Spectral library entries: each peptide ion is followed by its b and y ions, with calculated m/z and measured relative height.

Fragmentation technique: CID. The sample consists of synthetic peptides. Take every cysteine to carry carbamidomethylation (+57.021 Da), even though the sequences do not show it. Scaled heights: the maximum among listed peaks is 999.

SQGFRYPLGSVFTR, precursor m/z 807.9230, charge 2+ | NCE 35
'273.119','35' b3
'276.167','24' y2
'390.224','4' y7^2
'418.706','7' b7^2
'420.188','18' b4
'423.235','52' y3
'438.751','10' y8^2
'475.248','8' b8^2
'503.759','11' b9^2
'520.282','20' y9^2
'522.303','49' y4
'547.275','46' b10^2
'576.289','291' b5
'596.809','13' b11^2
'598.333','41' y10^2
'609.336','51' y5
'666.357','177' y6
'670.343','38' b12^2
'671.867','46' y11^2
'700.378','102' y12^2
'720.867','36' b13^2
'739.352','147' b6
'764.407','95' y13^2
'779.441','172' y7
'836.405','14' b7
'876.494','999' y8
'949.489','120' b8
'1006.510','63' b9
'1039.557','657' y9
'1093.542','90' b10
'1192.611','254' b11
'1195.658','8' y10
'1339.679','152' b12
'1342.727','12' y11
'1399.748','1' y12
'1440.727','113' b13

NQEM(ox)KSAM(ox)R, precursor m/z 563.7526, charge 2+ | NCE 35
'175.119','90' y1
'240.615','29' y4^2
'243.109','451' b2
'322.154','235' y2
'324.145','12' b5^2
'372.151','333' b3
'378.181','97' y6^2
'393.191','246' y3
'403.179','24' b7^2
'442.702','161' y7^2
'476.697','48' b8^2
'480.223','968' y4
'506.731','404' y8^2
'519.187','334' b4
'608.318','327' y5
'647.282','143' b5
'734.314','101' b6
'755.354','999' y6
'805.351','104' b7
'884.396','686' y7
'952.386','118' b8
'1012.455','14' y8

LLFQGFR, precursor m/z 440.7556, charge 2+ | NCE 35
'175.119','23' y1
'227.175','469' b2
'254.137','1' y4^2
'322.187','34' y2
'327.672','371' y5^2
'374.244','83' b3
'379.209','259' y3
'384.214','44' y6^2
'502.302','71' b4
'507.267','257' y4
'559.324','15' b5
'654.336','999' y5
'706.392','19' b6
'767.420','71' y6

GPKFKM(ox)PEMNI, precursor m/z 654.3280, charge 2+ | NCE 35
'246.145','92' y2
'283.176','95' b3
'353.191','7' b6^2
'377.185','67' y3
'430.245','230' b4
'466.239','71' b8^2
'506.228','103' y4
'513.243','32' y8^2
'531.759','351' b9^2
'558.340','286' b5
'577.291','281' y9^2
'588.781','999' b10^2
'603.281','489' y5
'705.375','209' b6
'750.316','132' y6
'802.428','20' b7
'878.411','135' y7
'931.471','131' b8
'1025.479','190' y8
'1062.511','136' b9
'1153.574','20' y9
'1176.554','16' b10

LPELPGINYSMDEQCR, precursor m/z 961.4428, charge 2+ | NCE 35
'335.150','5' y2
'340.187','83' b3
'453.271','85' b4
'463.208','16' y3
'544.710','4' y8^2
'550.324','10' b5
'592.251','91' y4
'601.732','1' y9^2
'607.345','25' b6
'658.274','7' y10^2
'707.278','49' y5
'720.429','80' b7
'735.311','356' y12^2
'791.853','149' y13^2
'834.472','33' b8
'838.318','40' y6
'856.374','21' y14^2
'904.901','161' y15^2
'925.350','180' y7
'997.535','34' b9
'1084.567','24' b10
'1088.414','122' y8
'1202.457','320' y9
'1215.608','15' b11
'1315.541','39' y10
'1330.635','63' b12
'1372.562','71' y11
'1459.677','20' b13
'1469.615','999' y12
'1582.699','48' y13
'1587.736','8' b14
'1711.741','33' y14